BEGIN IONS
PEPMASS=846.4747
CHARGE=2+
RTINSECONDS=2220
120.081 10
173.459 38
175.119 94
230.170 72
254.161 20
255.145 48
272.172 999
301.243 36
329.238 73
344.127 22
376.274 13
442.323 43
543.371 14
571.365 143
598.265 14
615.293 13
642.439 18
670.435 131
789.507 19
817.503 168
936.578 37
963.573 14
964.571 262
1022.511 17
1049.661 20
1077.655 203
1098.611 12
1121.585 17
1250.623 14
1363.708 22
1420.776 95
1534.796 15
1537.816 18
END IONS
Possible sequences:
* (tmt)-VLEVFFIPMDPR	99%
Mods: a TMT 6/10/11-plex tag on the N-terminus | Chemical formula: C78[13C]4H127N16[15N]O19S | Theoretical neutral mass: 1690.9319 Da | Cleavages seen: 9 of 11 | Taxon: Homo sapiens | Neutral mass: 1690.935 Da | Order not shown by the fragments: P8-D10
Ions assigned: y1 175.119, y2 272.172, y5 615.293, y8 1022.511, y9 1121.585, y10 1250.623, y11 1363.708, b1 329.238, b2 442.323, b3 571.365, b4 670.435, b5 817.503, b6 964.571, b7 1077.655, b10 1420.776, y2-H2O 254.161, y2-NH3 255.145, y5-NH3 598.265, a1 301.243, a3 543.371, a4 642.439, a5 789.507, a6 936.578, a7 1049.661, internal PMD 344.127, immonium F 120.081, intact tag 230.170

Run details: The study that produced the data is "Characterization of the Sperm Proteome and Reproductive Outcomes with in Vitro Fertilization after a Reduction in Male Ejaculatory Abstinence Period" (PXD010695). organism=Homo sapiens. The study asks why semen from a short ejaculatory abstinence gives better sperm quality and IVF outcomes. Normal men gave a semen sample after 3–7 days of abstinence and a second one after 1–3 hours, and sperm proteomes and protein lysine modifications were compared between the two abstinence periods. Experimental condition: material: sperm from semen; clinical group: normal. Proteins were proteolysed with trypsin. Acquisition details: instrument Orbitrap Fusion, fragmentation HCD.